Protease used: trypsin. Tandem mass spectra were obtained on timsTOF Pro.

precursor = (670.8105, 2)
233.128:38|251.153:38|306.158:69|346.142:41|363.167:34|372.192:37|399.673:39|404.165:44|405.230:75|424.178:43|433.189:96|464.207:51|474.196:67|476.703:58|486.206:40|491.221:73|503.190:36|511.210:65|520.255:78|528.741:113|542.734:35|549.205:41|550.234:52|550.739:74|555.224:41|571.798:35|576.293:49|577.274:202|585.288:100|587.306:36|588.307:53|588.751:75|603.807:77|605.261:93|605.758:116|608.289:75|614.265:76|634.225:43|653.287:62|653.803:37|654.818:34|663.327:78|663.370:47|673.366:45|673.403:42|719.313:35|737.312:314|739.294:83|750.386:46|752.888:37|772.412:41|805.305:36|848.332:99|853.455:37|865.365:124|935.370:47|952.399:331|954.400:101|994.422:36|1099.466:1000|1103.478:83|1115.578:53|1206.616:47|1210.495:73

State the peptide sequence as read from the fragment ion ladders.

The neutral mass of the precursor (m/z 670.8105, 2+) is 1339.606 Da.

y series from the C-terminal end, starting value H2O + H+ (19.018):
y2 306.158: +287.140 = a gap that fits M + R, or T + W (order open)
y3 405.230: +99.072 = V
y4 520.255: +115.025 = D
y5 577.274: +57.019 = G
y6 737.312: +160.038 = C(+57.02)
y7 865.365: +128.053 = Q
y8 952.399: +87.034 = S
y9 1099.466: +147.067 = F
Delta mass, final y ion to intact peptide (MH+): 241.15 = a gap that fits L/I + Q (order open)

Reading, N- to C-terminus: [241.15 Da]FSQC[+57.0215]GDV[287.140 Da] (unresolved stretches are given as masses).

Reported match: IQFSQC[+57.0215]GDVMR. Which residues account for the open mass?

IQ accounts for the 241.15 gap (calc. 241.143).
MR accounts for the 287.140 gap (calc. 287.142).
The whole peptide comes to 1339.601 Da, against 1339.606 measured.

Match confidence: 99%
Labelled peaks:
y2 306.158
y3 405.230
y4 520.255
y5 577.274
y6 737.312
y7 865.365
y7^2 433.189
y8 952.399
y8^2 476.703
y9 1099.466
y9^2 550.234
y10^2 614.265
y7-17 848.332
y7-18^2 424.178
y8-17 935.370
y10-17 1210.495
y10-18^2 605.261
y10-17^2 605.758
b3-17 372.192
int. DVM 346.142
int. QFS 363.167
int. QFSQ 491.221